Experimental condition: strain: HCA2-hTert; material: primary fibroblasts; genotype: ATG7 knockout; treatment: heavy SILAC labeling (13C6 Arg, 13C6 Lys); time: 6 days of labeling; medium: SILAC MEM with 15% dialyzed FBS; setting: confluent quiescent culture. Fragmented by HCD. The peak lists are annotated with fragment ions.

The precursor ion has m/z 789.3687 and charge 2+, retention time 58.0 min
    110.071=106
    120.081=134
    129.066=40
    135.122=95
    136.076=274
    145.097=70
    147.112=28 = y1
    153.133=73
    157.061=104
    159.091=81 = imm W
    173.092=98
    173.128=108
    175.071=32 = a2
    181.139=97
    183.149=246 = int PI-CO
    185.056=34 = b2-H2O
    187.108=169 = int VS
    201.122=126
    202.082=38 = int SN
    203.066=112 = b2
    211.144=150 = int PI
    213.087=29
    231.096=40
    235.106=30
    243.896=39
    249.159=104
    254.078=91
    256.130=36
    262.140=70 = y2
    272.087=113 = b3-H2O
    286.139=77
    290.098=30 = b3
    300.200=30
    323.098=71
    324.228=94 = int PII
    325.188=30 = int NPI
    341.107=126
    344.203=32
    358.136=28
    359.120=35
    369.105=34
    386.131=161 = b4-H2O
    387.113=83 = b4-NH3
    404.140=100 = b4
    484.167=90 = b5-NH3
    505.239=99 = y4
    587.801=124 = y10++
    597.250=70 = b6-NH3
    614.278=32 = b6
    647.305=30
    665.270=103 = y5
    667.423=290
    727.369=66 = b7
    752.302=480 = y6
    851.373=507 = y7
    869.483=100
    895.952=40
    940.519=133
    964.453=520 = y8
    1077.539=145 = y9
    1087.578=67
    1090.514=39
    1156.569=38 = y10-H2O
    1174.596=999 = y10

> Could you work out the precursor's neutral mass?
It comes to 1576.723 Da, via (m/z − 1.00728) × 2.

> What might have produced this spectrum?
{"N[Deamidated]SSNPIIVSC[Carbamidomethyl]GWDK": "99%"}

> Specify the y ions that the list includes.
y1, y2, y4, y5, y6, y7, y8, y9 and y10.

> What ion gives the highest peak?
At m/z 1174.596: y10, corresponding to the last 10 residues (PIIVSCGWDK), charge 1+.

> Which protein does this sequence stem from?
Small ribosomal subunit protein RACK1 (RACK1, P63244), residues 159 to 172.